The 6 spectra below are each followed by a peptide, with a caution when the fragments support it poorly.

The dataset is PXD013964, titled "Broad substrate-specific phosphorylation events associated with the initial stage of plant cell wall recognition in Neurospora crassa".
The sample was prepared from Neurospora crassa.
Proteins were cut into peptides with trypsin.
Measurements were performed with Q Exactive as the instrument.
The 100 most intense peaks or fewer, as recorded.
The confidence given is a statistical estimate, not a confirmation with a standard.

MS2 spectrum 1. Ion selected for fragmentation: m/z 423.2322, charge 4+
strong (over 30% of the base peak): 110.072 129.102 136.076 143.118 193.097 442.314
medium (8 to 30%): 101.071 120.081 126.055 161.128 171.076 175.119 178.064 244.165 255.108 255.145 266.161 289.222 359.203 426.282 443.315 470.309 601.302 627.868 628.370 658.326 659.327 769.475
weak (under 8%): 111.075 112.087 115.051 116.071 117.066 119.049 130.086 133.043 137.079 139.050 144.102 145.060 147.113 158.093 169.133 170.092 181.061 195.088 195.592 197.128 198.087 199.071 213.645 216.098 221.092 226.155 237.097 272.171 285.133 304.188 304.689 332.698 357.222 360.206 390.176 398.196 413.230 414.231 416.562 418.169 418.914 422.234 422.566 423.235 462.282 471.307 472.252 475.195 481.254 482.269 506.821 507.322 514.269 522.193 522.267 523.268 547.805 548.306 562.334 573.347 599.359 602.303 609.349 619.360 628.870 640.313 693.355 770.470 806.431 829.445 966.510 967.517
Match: QSGYGGQTK[Methyl]PVFHK[Methyl]K (85%); else QSGYGGQTK[Methyl]PVFHKK[Methyl] (5%)
Labelled peaks (first sequence): imm H at 110.072 | imm Y at 136.076 | y1-H2O at 129.102 | int. GY-CO at 193.097 | y11²⁺ at 627.868 | imm F at 120.081 | y6 at 769.475 | a1 at 101.071 | y2 at 289.222 | y11²⁺ M+1 at 628.370 | y3 at 426.282 | int. TK[Methyl] at 244.165 | b3-H2O at 255.108 | imm Y M+1 at 137.079 | y1 at 147.113 | b4-H2O at 418.169 | y8²⁺ at 506.821 | y1-NH3 at 130.086 | imm H M+1 at 111.075 | b5-H2O at 475.195 | y8²⁺ M+1 at 507.322 | int. PV-CO at 169.133 | int. GG at 115.051 | b2-NH3 at 199.071 | b2-H2O at 198.087 | int. FH at 285.133 | y4 at 573.347 | y9-NH3²⁺ at 562.334 | y11³⁺ at 418.914 | int. PV at 197.128 | y3²⁺ at 213.645 | p⁴⁺ at 423.235 | int. SG at 145.060 | y10²⁺ at 599.359 | y11²⁺ M+2 at 628.870 | int. SG-CO at 117.066 | int. GY at 221.092 | int. PVFH at 481.254 | y11-NH3²⁺ at 619.360 | b2 at 216.098 | int. TK[Methyl]-H2O at 226.155

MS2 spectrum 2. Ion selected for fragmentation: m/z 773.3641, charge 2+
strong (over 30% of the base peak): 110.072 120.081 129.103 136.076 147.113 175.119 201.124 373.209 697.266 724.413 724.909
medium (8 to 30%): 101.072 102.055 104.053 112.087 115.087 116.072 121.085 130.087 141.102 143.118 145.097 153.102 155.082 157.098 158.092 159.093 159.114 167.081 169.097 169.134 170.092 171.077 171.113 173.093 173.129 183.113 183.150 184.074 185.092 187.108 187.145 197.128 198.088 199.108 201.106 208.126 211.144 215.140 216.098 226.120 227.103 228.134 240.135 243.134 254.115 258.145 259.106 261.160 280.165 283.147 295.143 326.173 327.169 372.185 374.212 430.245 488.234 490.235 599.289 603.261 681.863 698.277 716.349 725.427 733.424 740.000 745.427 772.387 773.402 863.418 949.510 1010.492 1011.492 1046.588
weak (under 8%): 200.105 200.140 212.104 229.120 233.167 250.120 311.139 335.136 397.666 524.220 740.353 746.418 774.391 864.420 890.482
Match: LSGNYFFLDDPEK isolated at M+1 (90%); else LSGN[Deamidated]YFFLDDPEK (5%)
Labelled peaks (first sequence): imm F at 120.081 | y3 at 373.209 | y1-H2O at 129.103 | imm Y at 136.076 | y1 at 147.113 | b2 at 201.124 | a2 at 173.129 | b3-H2O at 240.135 | y1-NH3 at 130.087 | y7 at 863.418 | y8 at 1010.492 | y4 at 488.234 | int. SGN at 259.106 | b2-H2O at 183.113 | y3 M+1 at 374.212 | imm F M+1 at 121.085 | y6 at 716.349 | b4 at 372.185 | b3 at 258.145 | y5 at 603.261 | imm E at 102.055 | y8 M+1 at 1011.492 | y7 M+1 at 864.420 | int. GNY at 335.136

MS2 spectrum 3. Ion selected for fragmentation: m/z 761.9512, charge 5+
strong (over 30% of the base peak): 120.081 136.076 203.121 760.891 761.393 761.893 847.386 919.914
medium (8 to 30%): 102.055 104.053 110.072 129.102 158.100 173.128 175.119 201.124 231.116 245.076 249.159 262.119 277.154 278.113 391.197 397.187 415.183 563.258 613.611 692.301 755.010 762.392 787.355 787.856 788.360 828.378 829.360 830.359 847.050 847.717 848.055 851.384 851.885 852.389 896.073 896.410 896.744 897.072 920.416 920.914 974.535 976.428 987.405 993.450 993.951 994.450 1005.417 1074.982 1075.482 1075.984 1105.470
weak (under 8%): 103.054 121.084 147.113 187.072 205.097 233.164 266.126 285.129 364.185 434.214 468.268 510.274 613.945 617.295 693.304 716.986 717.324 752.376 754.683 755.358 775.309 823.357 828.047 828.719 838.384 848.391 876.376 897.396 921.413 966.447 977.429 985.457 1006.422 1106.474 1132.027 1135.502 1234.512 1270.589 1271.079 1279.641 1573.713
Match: MVLSGEGSDEIFGGYLYFHGAPNKEEFHEEC[Carbamidomethyl]VR isolated at M+2 (99%)
Labelled peaks: imm F at 120.081 | a2 at 203.121 | imm Y at 136.076 | y15²⁺ at 919.914 | y21³⁺ M+1 at 847.386 | y22³⁺ M+1 at 896.410 | y15²⁺ M+1 at 920.416 | y14²⁺ at 851.384 | b2 at 231.116 | y22³⁺ M+2 at 896.744 | y21³⁺ at 847.050 | y14²⁺ M+1 at 851.885 | y12²⁺ at 787.355 | y16²⁺ at 993.450 | y21³⁺ M+2 at 847.717 | y6 at 829.360 | y12²⁺ M+1 at 787.856 | y5 at 692.301 | int. LS-CO at 173.128 | imm H at 110.072 | int. LS at 201.124 | y1 at 175.119 | b10 at 1005.417 | y17²⁺ at 1074.982 | int. YL-CO at 249.159 | y15²⁺ M+2 at 920.914 | y16²⁺ M+1 at 993.951 | y17²⁺ M+1 at 1075.482 | y7 at 976.428 | y4 at 563.258 | int. GGY at 278.113 | y22³⁺ M+3 at 897.072 | y22³⁺ at 896.073 | y20³⁺ M+1 at 828.378 | y17²⁺ M+2 at 1075.984 | int. DE at 245.076 | y6²⁺ at 415.183 | imm E at 102.055 | int. YL at 277.154 | y16²⁺ M+2 at 994.450 | y21³⁺ M+3 at 848.055 | y15³⁺ at 613.611 | imm M at 104.053 | int. GGYL at 391.197 | b10-H2O at 987.405 | y14²⁺ M+2 at 852.389 | y12²⁺ M+2 at 788.360 | y8 at 1105.470 | y6 M+1 at 830.359 | int. FGG at 262.119 | y7 M+1 at 977.429 | b10 M+1 at 1006.422 | y8 M+1 at 1106.474 | y17³⁺ M+1 at 717.324 | y12 at 1573.713 | y15³⁺ M+1 at 613.945 | int. FG at 205.097 | b9 at 876.376 | y9 at 1234.512 | imm F M+1 at 121.084 | y17³⁺ at 716.986 | y20³⁺ at 828.047 | int. GE at 187.072 | b6 at 617.295 | int. HGA at 266.126 | y5 M+1 at 693.304 | y20³⁺ M+2 at 828.719 | y15²⁺ M+3 at 921.413 | y3 at 434.214 | y18³⁺ at 754.683

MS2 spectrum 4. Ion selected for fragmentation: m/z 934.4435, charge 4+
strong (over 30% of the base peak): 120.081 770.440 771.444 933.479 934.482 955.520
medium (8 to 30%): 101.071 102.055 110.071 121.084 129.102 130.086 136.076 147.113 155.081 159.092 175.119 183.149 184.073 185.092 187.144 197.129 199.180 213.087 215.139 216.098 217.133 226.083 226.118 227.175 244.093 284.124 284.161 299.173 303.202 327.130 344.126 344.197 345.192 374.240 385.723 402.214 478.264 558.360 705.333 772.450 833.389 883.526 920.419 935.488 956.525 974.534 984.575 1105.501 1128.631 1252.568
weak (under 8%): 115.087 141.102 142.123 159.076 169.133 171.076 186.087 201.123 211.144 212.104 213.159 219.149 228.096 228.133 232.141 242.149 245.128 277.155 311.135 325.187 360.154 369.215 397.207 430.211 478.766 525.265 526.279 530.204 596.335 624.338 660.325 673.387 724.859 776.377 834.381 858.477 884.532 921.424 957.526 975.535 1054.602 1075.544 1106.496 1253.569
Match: ITFPDMWTNTC[Carbamidomethyl]C[Carbamidomethyl]SHPLNLANETGSTLPDAIAGVK isolated at M+3 (45%); else ITFPDMWTNTC[Carbamidomethyl]C[Carbamidomethyl]SHPLNLAN[Deamidated]ETGSTLPDAIAGVK isolated at M+2 (15%); else ITFPDMWTNTC[Carbamidomethyl]C[Carbamidomethyl]SHPLN[Deamidated]LANETGSTLPDAIAGVK isolated at M+2 (15%); else ITFPDMWTN[Deamidated]TC[Carbamidomethyl]C[Carbamidomethyl]SHPLNLANETGSTLPDAIAGVK isolated at M+2 (15%)
Labelled peaks (first sequence): y8 at 770.440 | imm F at 120.081 | y8 M+1 at 771.444 | b2-H2O at 197.129 | y1-H2O at 129.102 | int. PDA at 284.124 | y4 at 374.240 | b3-H2O at 344.197 | b2 at 215.139 | y9 at 883.526 | y8²⁺ at 385.723 | a2 at 187.144 | y1 at 147.113 | imm E at 102.055 | imm W at 159.092 | int. PDM at 344.126 | y8 M+2 at 772.450 | b6 at 705.333 | y6 at 558.360 | y10 at 984.575 | y3 at 303.202 | int. NLA at 299.173 | y1-NH3 at 130.086 | y12 at 1128.631 | imm H at 110.071 | imm F M+1 at 121.084 | int. LPDA at 397.207 | y9 M+1 at 884.532 | int. PLN at 325.187 | int. AGV at 228.133 | int. PDAIAG at 525.265 | y7 at 673.387 | int. FPD at 360.154 | int. PDMW at 530.204 | int. IAG at 242.149

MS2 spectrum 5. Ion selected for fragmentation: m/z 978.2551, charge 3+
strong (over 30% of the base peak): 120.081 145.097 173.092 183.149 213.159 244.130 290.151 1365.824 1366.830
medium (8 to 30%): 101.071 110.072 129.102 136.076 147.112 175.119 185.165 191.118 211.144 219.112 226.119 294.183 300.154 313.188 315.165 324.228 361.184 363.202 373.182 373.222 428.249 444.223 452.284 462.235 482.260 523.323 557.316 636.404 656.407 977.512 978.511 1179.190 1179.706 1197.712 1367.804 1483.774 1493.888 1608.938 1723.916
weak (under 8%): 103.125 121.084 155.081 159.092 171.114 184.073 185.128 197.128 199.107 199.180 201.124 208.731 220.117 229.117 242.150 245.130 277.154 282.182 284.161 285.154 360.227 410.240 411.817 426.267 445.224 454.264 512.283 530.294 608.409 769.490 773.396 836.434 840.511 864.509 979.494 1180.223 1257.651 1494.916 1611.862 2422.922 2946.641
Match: TAAFALPILQALLDKPAPLFALVLAPTR isolated at M+1 (65%); else TAAFALPILQ[Deamidated]ALLDKPAPLFALVLAPTR (25%)
Labelled peaks (first sequence): y13 at 1365.824 | b2 at 173.092 | b3 at 244.130 | imm F at 120.081 | y13 M+1 at 1366.830 | a2 at 145.097 | int. AAF at 290.151 | int. LP-CO at 183.149 | int. LV at 213.159 | b5-H2O at 444.223 | y11-H2O at 1179.706 | int. PILQA at 523.323 | int. AF at 219.112 | int. LP at 211.144 | int. PILQAL at 636.404 | int. PILQ at 452.284 | b23-H2O²⁺ at 1179.190 | int. LQA at 313.188 | b3-H2O at 226.119 | int. LPI at 324.228 | y15 at 1608.938 | b5 at 462.235 | int. AAFA at 361.184 | y3 at 373.222 | imm Q at 101.071 | int. AF-CO at 191.118 | y6 at 656.407 | b4-H2O at 373.182 | int. LV-CO at 185.165 | b6-H2O at 557.316 | y1 at 175.119 | int. LQ at 242.150 | int. LD at 229.117 | imm F M+1 at 121.084 | int. PT at 199.107 | y7 at 769.490 | int. ALP at 282.182 | int. PT-CO at 171.114 | b5-H2O M+1 at 445.224 | b2-H2O at 155.081 | int. LD-CO at 201.124 | int. AL at 185.128 | int. LDKP at 454.264 | int. AF M+1 at 220.117

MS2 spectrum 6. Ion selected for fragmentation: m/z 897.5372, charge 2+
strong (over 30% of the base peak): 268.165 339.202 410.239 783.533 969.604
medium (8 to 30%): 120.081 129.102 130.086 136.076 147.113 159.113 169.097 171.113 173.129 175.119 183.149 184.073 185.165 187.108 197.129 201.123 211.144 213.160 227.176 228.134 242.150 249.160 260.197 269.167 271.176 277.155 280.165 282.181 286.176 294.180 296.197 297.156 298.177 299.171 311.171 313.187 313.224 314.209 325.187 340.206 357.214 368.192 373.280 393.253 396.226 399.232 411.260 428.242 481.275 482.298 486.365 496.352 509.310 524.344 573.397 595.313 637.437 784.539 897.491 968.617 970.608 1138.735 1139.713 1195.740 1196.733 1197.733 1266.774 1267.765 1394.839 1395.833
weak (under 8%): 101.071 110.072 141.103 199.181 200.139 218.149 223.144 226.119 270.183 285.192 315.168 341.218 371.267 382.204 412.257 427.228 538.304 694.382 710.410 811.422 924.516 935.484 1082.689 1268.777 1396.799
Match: VSVLGAAGGIGQ[Deamidated]PLSLLLK (95%)
Labelled peaks: b3-H2O at 268.165 | y7 at 783.533 | y9 at 969.604 | b2 at 187.108 | y7 M+1 at 784.539 | y12 at 1196.733 | y1-H2O at 129.102 | y5 at 573.397 | int. PLSLL at 524.344 | b3 at 286.176 | int. PLSL at 411.260 | int. LGA at 242.150 | y1 at 147.113 | y13 at 1267.765 | y15 at 1395.833 | int. PLS at 298.177 | y2 at 260.197 | y4 at 486.365 | y3 at 373.280 | y12 M+1 at 1197.733 | y9 M+1 at 970.608 | b2-H2O at 169.097 | int. PLS-H2O at 280.165 | int. AGGI at 299.171 | y11 at 1139.713 | int. LSL-H2O at 296.197 | int. LGAA at 313.187 | y1-NH3 at 130.086 | a2 at 159.113 | int. SVLG at 357.214 | b3-H2O M+1 at 269.167 | b6-H2O at 509.310 | int. GGI at 228.134 | int. LSL at 314.209 | int. VLGA at 341.218 | y10 at 1082.689 | y13 M+1 at 1268.777 | int. VLG at 270.183 | b9-H2O at 694.382